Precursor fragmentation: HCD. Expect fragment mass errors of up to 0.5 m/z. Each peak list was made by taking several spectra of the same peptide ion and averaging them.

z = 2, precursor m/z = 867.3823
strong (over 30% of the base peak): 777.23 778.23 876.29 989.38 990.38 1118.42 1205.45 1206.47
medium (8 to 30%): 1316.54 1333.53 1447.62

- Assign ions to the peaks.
  y6: 777.23
y7: 876.29
y8: 989.38
y9: 1118.42
y10: 1205.45
y11: 1333.53
y12: 1447.62
b12: 1316.54
y6 M+1: 778.23
y8 M+1: 990.38
y10 M+1: 1206.47

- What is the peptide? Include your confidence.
  TGQNQSELVDDEDQR 99%